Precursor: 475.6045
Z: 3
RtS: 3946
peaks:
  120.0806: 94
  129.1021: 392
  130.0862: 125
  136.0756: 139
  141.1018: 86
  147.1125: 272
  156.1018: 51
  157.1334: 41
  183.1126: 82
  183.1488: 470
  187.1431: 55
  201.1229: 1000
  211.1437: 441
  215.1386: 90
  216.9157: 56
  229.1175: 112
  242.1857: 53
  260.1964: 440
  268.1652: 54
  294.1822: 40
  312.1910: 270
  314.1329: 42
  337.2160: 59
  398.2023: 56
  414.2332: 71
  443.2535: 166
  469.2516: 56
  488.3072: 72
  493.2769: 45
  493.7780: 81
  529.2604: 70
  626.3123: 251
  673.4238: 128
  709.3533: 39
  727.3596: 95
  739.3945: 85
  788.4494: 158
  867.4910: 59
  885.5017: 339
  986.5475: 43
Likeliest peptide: DLPLTPN[Deamidated]GKIDIK
Confidence: near certain
Alternative assignments: nothing close
Modified residues: deamidation on N7; Chemical formula: C64H109N15O21; Calculated mass: 1423.7922 Da; Error: -0.4 ppm; Cleavages seen: 8 of 12; From protein: D-alanine--D-alanyl carrier protein ligase (dltA, Q53526); Location: 495-507; Organism: Streptococcus mutans
Fragment annotation: 147.1125 y1; 260.1964 y2; 488.3072 y4; 673.4238 y6; 337.2160 y6^2; 788.4494 y7; 885.5017 y8; 443.2535 y8^2; 986.5475 y9; 493.7780 y9^2; 229.1175 b2; 469.2516 b9^2; 129.1021 y1-H2O; 130.0862 y1-NH3; 242.1857 y2-H2O; 867.4910 y8-H2O; 201.1229 a2; 183.1488 internal-LP-CO; 187.1431 internal-LT-CO; 211.1437 internal-LP; 215.1386 internal-LT; 294.1822 internal-PLT-H2O; 312.1910 internal-PLT; 314.1329 internal-TPN[Deamidated]; 398.2023 internal-PN[Deamidated]GK; 414.2332 internal-N[Deamidated]GKI; 626.3123 internal-PN[Deamidated]GKID

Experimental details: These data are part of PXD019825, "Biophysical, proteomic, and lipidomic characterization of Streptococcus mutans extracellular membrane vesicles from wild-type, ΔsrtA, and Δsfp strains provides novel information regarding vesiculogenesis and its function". This one is from Streptococcus mutans serotype C. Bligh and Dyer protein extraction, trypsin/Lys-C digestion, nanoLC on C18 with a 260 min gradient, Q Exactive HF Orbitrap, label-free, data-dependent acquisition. Sample details: material: cytoplasmic membrane; medium: Terleckyj defined medium; genotype: wild type. The proteins had been digested by trypsin. Instrument = Q Exactive HF.